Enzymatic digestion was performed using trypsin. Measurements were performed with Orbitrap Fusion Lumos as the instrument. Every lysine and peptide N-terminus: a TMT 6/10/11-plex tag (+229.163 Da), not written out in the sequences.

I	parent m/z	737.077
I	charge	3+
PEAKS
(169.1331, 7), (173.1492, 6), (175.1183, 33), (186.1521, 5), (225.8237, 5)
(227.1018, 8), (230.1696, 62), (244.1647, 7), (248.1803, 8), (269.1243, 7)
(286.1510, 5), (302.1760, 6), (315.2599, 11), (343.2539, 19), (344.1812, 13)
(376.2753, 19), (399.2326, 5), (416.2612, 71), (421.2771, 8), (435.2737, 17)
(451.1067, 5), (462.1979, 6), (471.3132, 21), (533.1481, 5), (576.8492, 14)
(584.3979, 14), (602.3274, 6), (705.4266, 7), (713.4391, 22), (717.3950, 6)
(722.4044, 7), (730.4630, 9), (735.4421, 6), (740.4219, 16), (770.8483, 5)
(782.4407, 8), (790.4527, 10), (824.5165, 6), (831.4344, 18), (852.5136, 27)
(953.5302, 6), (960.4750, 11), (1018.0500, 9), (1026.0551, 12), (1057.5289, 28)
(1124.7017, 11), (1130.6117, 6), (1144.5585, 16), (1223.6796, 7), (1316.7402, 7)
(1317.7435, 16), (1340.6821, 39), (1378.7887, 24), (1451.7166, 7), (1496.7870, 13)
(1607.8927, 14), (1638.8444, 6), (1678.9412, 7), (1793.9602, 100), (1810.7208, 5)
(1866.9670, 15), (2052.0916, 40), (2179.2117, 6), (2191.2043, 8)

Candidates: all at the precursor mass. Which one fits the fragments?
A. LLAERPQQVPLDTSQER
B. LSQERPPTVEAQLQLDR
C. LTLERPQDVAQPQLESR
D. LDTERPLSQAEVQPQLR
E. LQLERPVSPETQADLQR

Option: E; peptide: LQLERPVSPETQADLQR.

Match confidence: firm, 99%
Peak assignments: y1 (175.1183), int PE (227.1018), intact tag (230.1696), y2-NH3 (286.1510), a1 (315.2599), b1 (343.2539), y3-NH3 (399.2326), y3 (416.2612), b5²⁺ (435.2737), b2 (471.3132), b8²⁺ (576.8492), b3 (584.3979), y5 (602.3274), b4 (713.4391), b11²⁺ (740.4219), y7 (831.4344), b5-NH3 (852.5136), y8 (960.4750), b16²⁺ (1018.0500), y9 (1057.5289), y10 (1144.5585), y12 (1340.6821), b10 (1378.7887), y13 (1496.7870), b12 (1607.8927), b13 (1678.9412), b14 (1793.9602), y16 (1866.9670)